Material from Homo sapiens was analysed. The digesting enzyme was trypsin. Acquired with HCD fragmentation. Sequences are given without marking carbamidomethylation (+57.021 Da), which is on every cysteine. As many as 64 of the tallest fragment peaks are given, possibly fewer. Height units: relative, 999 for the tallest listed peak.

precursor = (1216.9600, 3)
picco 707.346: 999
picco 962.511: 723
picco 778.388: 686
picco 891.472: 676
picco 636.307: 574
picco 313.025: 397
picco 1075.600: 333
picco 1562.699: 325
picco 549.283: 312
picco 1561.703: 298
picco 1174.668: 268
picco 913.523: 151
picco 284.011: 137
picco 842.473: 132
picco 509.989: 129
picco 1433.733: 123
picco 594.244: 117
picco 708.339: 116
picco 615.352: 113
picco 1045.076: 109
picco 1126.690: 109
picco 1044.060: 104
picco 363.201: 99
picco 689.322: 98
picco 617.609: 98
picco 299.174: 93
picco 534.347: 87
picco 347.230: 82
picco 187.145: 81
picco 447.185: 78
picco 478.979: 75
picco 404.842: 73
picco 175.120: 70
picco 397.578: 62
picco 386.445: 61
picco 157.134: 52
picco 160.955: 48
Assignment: EYTAEIMFESFNVPGLYIAVQAVLALAASWTSR with an M+1 precursor (0.90)
Modifications: none
Formula: C169H255N39O49S
Monoisotopic mass: 3646.8382 Da
Matched intensity: 72%
Protein's organism: Homo sapiens
Precursor neutral mass: 3647.858 Da (M+1 peak)
Ions assigned: 175.120 y1; 299.174 int(AVQ); 363.201 y3; 447.185 b4-H2O; 549.283 y4; 594.244 b5; 615.352 int(PGLYIA); 636.307 y5; 689.322 b6-H2O; 707.346 y6; 778.388 y7; 891.472 y8; 962.511 y9; 1075.600 y10; 1174.668 y11; 1561.703 b13; 1562.699 b13 isotope